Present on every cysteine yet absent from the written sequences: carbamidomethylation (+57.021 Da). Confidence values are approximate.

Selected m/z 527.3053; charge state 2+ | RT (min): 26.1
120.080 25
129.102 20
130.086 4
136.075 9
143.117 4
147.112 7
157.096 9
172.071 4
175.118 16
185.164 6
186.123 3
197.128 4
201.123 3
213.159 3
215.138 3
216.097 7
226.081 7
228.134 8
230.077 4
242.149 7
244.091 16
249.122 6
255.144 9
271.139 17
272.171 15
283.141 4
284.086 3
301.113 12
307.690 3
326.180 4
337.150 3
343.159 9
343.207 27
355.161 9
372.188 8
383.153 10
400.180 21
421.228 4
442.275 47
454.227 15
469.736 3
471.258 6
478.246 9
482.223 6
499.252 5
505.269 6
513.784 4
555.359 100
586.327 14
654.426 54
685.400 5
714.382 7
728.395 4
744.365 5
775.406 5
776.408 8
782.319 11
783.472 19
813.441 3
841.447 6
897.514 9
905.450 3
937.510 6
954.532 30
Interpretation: VGNEVIVAPR (99%)
PTMs: none; Molecular formula: C46H80N14O14; Theoretical neutral mass: 1052.5978 Da; Mass error: -1.7 ppm; Share of listed intensity explained: 68%; Protein: C2H2-type domain-containing protein (CELE_W04D2.4, Q23159); Residues: 411-420; Taxon: Caenorhabditis elegans; Residues whose order the peaks leave open: none
Annotated peaks: y5+ at 555.359, y6+ at 654.426, y4+ at 442.275, y9+ at 954.532, y3+ at 343.207, b4+ at 400.180, a2+ at 129.102, y7+ at 783.472, b3+ at 271.139, int. NE at 244.091, y1+ at 175.118, y2+ at 272.171, int. GNE at 301.113, b4-NH3+ at 383.153, y8+ at 897.514, int. NEV at 343.159, y2-NH3+ at 255.144, b2+ at 157.096, a4+ at 372.188, int. NE-CO at 216.097, int. NE-H2O at 226.081, int. VI-CO at 185.164, b5-NH3+ at 482.223, y9-NH3+ at 937.510, b5+ at 499.252, int. GN at 172.071, y3-NH3+ at 326.180, int. VI at 213.159

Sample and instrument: The sample was prepared from Caenorhabditis elegans. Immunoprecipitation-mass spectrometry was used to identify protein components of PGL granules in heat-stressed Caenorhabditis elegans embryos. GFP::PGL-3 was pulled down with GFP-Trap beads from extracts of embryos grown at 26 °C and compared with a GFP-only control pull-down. Conditions of this sample: material: embryos; treatment: heat stress (26 °C); extract: GFP-Trap immunoprecipitation. Digestion enzyme: trypsin. Instrument and fragmentation method: Orbitrap Exploris 480, HCD.